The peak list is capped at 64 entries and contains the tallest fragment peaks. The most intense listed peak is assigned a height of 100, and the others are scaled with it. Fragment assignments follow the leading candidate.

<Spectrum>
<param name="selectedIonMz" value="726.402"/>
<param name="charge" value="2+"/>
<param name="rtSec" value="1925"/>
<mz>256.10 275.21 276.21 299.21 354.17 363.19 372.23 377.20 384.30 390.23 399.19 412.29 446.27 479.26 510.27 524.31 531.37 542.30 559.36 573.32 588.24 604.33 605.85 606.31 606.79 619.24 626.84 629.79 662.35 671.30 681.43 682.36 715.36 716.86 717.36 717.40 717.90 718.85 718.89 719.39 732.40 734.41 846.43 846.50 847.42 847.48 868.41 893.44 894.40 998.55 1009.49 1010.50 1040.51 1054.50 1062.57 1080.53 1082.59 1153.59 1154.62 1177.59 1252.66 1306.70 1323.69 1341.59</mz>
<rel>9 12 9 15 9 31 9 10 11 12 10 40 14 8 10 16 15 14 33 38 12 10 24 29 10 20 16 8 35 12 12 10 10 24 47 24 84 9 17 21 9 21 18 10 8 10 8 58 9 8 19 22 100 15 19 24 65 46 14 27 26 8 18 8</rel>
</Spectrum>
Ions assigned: 275.21: y2+ +KK; 390.23: y3+ +D; 606.31: y5+ +SE; 719.39: y6+ +L; 893.44: y7+ +C[+71.0371]; 1040.51: y8+ +F; 1153.59: y9+ +L; 1252.66: y10+ +V; 626.84: y10++; 1323.69: y11+ +A; 662.35: y11++; 299.21: b3+ +KAV; 412.29: b4+ +L; 559.36: b5+ +F; 846.50: b7+ +C[+71.0371]L; 1062.57: b9+ +SE; 1177.59: b10+ +D; 372.23: y3-H2O+; 384.30: a4+; 531.37: a5+; 717.40: prec-H2O++; 717.90: prec-NH3++
Sequence: KAVLFC[+71.0371]LSEDKK (prob. 0.99)
Mods: propionamide on C6 | Intensity explained: 50% | Bond coverage: 9 of 11 | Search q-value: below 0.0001 | Precursor neutral mass: 1450.789 Da

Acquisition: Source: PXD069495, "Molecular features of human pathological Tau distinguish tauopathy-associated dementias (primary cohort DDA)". Sample from Homo sapiens. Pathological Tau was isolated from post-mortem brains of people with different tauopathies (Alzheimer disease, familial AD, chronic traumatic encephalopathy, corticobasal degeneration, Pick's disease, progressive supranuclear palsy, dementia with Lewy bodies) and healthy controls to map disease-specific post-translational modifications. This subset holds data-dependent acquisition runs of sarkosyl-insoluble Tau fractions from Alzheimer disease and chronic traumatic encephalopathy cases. Experimental condition: material: cerebral cortex; clinical group: chronic traumatic encephalopathy; extract: sarkosyl-insoluble fraction. Protein cleavage by trypsin. The experiment used timsTOF Pro as its mass spectrometer.